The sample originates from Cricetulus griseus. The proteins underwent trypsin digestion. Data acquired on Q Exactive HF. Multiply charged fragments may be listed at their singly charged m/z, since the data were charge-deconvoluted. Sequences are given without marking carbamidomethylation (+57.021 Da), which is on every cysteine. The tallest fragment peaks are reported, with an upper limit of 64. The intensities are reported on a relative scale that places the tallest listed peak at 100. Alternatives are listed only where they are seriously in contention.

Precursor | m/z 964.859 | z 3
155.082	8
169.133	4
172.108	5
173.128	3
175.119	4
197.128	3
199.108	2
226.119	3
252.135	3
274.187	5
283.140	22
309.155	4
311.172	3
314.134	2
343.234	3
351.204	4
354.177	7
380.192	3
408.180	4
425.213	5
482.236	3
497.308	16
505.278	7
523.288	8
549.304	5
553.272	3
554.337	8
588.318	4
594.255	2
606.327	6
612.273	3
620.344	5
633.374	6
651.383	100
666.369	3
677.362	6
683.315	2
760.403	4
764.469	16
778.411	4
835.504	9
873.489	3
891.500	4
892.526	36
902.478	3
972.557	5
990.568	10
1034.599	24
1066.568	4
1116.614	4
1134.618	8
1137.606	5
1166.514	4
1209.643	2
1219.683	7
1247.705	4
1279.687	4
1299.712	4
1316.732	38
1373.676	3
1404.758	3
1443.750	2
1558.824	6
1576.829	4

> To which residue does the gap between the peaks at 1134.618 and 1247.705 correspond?
A residue mass of 113.084, that of leucine or isoleucine (L/I), matches the observed gap of 113.087.

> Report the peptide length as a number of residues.
34 residues.

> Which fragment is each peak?
343.234 -> y3+ +PVK | 497.308 -> y5+ +PG | 651.383 -> y7+ +PG | 764.469 -> y8+ +L | 835.504 -> y9+ +A | 892.526 -> y10+ +G | 1034.599 -> y12+ +AA | 1219.683 -> y14+ +GQ | 1316.732 -> y15+ +P | 155.082 -> b2+ +GP | 252.135 -> b3+ +P | 606.327 -> b7+ | 677.362 -> b8+ +A | 778.411 -> b9+ +T | 891.500 -> b10+ +L | 990.568 -> b11+ +V | 1134.618 -> b13+ +SG | 1247.705 -> b14+ +I | 1576.829 -> b19+ | 1299.712 -> y15-NH3+ | 1443.750 -> y17-NH3+ | 588.318 -> b7-H2O+ | 760.403 -> b9-H2O+ | 873.489 -> b10-H2O+ | 972.557 -> b11-H2O+ | 1116.614 -> b13-H2O+ | 1558.824 -> b19-H2O+ | 169.133 -> int(PV-CO) | 197.128 -> int(PV) | 283.140 -> int(PGQ) | 309.155 -> int(PGPG) | 351.204 -> int(PGPV) | 354.177 -> int(PGQA) | 425.213 -> int(PGQAA) | 482.236 -> int(PGQAAG) | 505.278 -> int(PGPGPV) | 523.288 -> int(PPSGIA) | 549.304 -> int(PPPSGI)

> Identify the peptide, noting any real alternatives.
1. GPPPSGIATLVSGIAGGGSPGQAAGALPGPGPVK 0.99

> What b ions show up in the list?
b2, b3, b7, b8, b9, b10, b11, b13, b14 and b19.

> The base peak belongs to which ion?
m/z 651.383 is identified as y7+, representing the last 7 residues (PGPGPVK), charge 1+.

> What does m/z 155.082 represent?
m/z 155.082 is labelled b2+, which refers to the first 2 residues (GP), charge 1+.

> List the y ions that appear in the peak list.
y3, y5, y7, y8, y9, y10, y12, y14 and y15.